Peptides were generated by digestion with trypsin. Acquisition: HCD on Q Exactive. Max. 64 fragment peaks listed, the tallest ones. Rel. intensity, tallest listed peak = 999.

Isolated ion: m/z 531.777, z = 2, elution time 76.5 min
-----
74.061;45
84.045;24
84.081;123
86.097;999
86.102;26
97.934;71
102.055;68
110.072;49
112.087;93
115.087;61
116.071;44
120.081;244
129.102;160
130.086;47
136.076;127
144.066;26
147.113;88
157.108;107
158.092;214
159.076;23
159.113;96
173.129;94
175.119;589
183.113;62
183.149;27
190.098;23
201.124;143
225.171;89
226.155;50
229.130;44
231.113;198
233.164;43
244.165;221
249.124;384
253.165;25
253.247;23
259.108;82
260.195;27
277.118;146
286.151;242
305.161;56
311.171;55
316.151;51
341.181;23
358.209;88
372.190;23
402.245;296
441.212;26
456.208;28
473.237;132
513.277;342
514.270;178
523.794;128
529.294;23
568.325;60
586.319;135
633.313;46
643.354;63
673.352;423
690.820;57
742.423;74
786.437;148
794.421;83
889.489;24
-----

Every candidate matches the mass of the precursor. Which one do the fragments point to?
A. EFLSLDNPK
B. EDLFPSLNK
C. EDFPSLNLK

A. Tally of matched b and y ions: 8 for A, 1 for B and 3 for C.

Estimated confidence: high
Explained peaks: 86.10 (L/I immonium), 673.35 (y6), 249.12 (a2), 120.08 (F immonium), 244.17 (y2), 129.10 (y1-H2O), 786.44 (y7), 277.12 (b2), 201.12 (internal LS), 586.32 (y5), 473.24 (y4), 84.08 (K-NH3 immonium), 173.13 (internal LS-CO), 147.11 (y1), 358.21 (y3), 259.11 (b2-H2O), 102.06 (a1), 183.11 (internal LS-H2O), 316.15 (internal SLD), 226.16 (y2-H2O), 130.09 (y1-NH3), 456.21 (y4-NH3), 84.05 (E-H2O immonium), 372.19 (b3-H2O), 341.18 (y3-NH3)
Likely interfering peptide: RLPEFVFR/2 at m/z 532.31, with 175.12 (y1), 568.33 (y4), 643.35 (b5), 742.42 (b6), 794.42 (y6), 889.49 (b7)